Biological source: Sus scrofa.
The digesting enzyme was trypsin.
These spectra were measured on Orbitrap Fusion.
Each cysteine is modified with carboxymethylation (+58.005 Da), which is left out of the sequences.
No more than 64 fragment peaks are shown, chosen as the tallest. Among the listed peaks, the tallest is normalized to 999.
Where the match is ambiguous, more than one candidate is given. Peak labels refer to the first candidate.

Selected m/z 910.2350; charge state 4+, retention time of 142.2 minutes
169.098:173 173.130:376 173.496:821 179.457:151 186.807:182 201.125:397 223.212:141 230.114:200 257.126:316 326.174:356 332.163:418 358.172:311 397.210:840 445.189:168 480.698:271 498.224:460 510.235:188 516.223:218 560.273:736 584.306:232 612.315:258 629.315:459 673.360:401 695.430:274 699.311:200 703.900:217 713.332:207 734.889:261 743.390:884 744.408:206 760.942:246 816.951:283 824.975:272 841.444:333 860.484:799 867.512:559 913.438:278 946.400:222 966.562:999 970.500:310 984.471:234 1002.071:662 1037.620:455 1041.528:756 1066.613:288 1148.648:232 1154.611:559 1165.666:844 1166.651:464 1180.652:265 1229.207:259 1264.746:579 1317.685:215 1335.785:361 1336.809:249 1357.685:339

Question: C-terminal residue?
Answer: Lysine, K.

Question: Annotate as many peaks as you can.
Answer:
695.43 y6
867.51 y8
966.56 y9
1037.62 y10
1165.67 y11
1264.75 y12
1335.79 y13
703.90 y14++
760.94 y15++
824.98 y16++
860.48 y17++
1002.07 y20++
1180.65 y23++
201.13 b2
445.19 b4
516.22 b5
629.32 b6
1148.65 y11-NH3
498.22 b5-H2O
913.44 b9-H2O
984.47 b10-H2O
173.13 a2
230.11 internal-TQ
257.13 internal-QQ
358.17 internal-TQQ

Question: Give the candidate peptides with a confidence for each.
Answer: SLEDALSQSAYITQQAIVAQNAAVQAVTAHANILK (prob. 0.99)

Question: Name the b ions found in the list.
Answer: b2, b4, b5 and b6.

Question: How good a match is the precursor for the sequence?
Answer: The calculated m/z comes out at 910.2351, for an error of -0.1 ppm.

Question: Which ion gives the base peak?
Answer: The ion observed at m/z 966.562 is y9. It represents the last 9 residues (VTAHANILK), charge 1+.

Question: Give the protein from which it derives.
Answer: MICOS complex subunit MIC60 (A0A481C5P1), residues 223 to 257 (not unique: other genes encoding it, 16).